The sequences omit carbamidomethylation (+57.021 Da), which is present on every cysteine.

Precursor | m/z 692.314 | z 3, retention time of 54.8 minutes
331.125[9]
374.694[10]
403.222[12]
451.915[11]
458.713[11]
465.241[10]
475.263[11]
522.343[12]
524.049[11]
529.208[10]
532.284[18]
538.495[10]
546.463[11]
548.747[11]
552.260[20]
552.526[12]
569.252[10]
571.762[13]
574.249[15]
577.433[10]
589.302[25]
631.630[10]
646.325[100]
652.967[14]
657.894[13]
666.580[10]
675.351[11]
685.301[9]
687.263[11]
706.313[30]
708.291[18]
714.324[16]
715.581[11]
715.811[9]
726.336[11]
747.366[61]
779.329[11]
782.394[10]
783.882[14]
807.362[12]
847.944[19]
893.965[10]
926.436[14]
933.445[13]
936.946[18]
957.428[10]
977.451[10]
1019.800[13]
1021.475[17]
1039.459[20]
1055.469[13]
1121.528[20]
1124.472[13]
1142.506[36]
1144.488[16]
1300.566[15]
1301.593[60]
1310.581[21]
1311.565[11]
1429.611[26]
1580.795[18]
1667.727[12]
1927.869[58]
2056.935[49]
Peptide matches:
* SDQ(+0.98)YGRVFTSWTGGGAAASR 0.60
* other 0.40
Neutral mass: 2073.920 Da
Peak labels: y5 = 475.26; y6 = 532.28; y7 = 589.30; y8 = 646.33; y9 = 747.37; y10 = 933.45; y12 = 1121.53; y16 = 1580.80; y18^2 = 936.95; b6 = 708.29; b7 = 807.36; b9 = 1055.47; b10 = 1142.51; b10^2 = 571.76; b12 = 1429.61; y10-NH3^2 = 458.71; y12-H2O^2 = 552.26; y16-NH3^2 = 782.39; b11-H2O = 1310.58; b11-NH3 = 1311.57; b12-H2O^2 = 706.31

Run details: Digestion of the proteins employed trypsin. The measurements were made on timsTOF Pro.